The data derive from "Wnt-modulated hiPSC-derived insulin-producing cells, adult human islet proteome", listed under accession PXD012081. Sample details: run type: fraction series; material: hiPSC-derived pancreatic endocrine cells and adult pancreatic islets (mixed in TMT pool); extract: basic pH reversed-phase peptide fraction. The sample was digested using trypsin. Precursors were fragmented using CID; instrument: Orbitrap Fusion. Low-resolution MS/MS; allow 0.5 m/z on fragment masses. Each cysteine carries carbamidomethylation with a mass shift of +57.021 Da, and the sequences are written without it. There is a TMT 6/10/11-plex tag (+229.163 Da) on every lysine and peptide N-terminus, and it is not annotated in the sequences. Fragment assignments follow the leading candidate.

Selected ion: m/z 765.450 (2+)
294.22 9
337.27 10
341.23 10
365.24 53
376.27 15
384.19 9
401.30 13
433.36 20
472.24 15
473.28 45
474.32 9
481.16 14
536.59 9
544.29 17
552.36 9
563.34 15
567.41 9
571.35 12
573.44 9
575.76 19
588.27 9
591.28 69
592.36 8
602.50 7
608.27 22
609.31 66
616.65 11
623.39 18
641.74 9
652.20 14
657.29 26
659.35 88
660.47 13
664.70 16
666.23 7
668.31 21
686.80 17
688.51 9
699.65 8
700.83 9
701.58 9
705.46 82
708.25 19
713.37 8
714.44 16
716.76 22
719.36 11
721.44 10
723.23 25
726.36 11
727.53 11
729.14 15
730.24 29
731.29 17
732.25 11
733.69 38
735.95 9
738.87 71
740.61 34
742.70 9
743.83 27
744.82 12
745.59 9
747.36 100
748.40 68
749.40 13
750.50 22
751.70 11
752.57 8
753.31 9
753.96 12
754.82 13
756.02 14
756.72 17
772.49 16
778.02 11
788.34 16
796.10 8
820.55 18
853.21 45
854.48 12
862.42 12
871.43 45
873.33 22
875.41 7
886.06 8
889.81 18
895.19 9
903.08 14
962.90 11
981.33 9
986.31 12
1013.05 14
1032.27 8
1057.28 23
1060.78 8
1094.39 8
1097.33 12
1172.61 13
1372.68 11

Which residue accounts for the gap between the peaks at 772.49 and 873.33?
The interval measures 100.84 and matches threonine (T), residue mass 101.05.

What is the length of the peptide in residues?
10 residues in total.

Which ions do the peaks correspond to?
376.27 is y1 +K; 433.36 is y2 +G; 659.35 is y4 +PE; 772.49 is y5 +L; 873.33 is y6 +T; 1172.61 is y9 +DAL; 473.28 is b2 +QD; 544.29 is b3 +A; 657.29 is b4 +L; 871.43 is b6 +TL; 854.48 is b6-17; 756.72 is p-18^2; 474.32 is b2 isotope; 660.47 is y4 isotope

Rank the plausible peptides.
QDALTLPEGK
Chance of being right: 0.99

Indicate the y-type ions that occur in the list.
y1, y2, y4, y5, y6 and y9.

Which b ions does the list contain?
b2, b3, b4 and b6.

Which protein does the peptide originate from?
E3 ubiquitin-protein ligase SHPRH (SHPRH, Q149N8), residues 397 to 406.